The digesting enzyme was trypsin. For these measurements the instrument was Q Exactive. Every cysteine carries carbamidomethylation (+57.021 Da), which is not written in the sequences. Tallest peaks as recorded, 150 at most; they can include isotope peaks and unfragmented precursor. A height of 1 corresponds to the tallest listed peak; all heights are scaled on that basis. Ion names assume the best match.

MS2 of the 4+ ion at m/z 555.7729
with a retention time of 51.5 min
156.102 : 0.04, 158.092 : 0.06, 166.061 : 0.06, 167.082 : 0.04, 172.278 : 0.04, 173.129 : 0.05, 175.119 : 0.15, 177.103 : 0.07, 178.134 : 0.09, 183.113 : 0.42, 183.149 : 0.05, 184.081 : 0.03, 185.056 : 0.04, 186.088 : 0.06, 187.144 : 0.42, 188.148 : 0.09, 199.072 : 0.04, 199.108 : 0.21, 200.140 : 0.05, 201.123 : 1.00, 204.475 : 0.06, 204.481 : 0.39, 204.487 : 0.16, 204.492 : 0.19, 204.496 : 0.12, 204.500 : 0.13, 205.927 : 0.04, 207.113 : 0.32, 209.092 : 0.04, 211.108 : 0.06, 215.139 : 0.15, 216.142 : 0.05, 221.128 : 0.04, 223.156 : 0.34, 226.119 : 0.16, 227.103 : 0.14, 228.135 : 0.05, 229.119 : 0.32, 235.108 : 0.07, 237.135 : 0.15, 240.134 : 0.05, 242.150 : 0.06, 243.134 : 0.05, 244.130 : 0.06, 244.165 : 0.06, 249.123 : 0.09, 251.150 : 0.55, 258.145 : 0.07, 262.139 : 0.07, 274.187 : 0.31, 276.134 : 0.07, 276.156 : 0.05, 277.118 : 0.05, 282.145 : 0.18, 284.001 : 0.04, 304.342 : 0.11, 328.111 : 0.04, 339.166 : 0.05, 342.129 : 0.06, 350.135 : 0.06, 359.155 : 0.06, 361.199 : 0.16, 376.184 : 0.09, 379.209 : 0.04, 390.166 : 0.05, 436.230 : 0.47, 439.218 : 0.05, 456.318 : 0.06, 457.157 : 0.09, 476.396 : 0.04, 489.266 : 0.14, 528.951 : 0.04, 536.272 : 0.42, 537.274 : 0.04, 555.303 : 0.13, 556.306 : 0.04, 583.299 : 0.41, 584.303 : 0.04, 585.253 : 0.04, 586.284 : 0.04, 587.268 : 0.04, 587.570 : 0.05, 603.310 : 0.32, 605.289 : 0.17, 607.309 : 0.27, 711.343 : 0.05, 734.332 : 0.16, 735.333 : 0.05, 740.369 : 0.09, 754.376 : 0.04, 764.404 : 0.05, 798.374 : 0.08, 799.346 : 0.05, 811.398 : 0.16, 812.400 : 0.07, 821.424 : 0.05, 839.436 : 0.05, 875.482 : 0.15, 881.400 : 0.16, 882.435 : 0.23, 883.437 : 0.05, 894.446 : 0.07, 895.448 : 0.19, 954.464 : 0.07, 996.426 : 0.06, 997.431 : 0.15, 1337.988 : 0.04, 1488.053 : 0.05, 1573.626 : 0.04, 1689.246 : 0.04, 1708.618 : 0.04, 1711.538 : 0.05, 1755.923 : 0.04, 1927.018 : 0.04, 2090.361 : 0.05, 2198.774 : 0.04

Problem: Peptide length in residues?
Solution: 19 amino acid residues.

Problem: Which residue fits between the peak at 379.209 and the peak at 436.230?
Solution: Here the gap is 57.021, a match for glycine (G) with its residue mass of 57.021.

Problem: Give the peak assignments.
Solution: 262.14: y2 +DK, 376.18: y3 +N, 489.27: y4 +L, 603.31: y5 +N, 740.37: y6 +H, 839.44: y7 +V, 954.46: y8 +D, 251.15: b2 +HL, 379.21: b3 +Q, 436.23: b4 +G, 583.30: b5 +F, 244.13: y2-H2O, 359.16: y3-NH3, 586.28: y5-NH3, 821.42: y7-H2O, 361.20: b3-H2O, 223.16: a2, 555.30: a5, 342.13: int. PED, 457.16: int. PEDD, 585.25: int. PEDDK, 556.31: a5 isotope, 584.30: b5 isotope

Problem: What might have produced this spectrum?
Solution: HLQGFPEDDKVDVHNLNDK - near certain
Another precursor seems to contribute: EVAGFAPYEK/2 at m/z 555.77, with 229.12: b2, 276.16: y2, 439.22: y3, 536.27: y4, 607.31: y5, 754.38: y6, 811.40: y7, 882.44: y8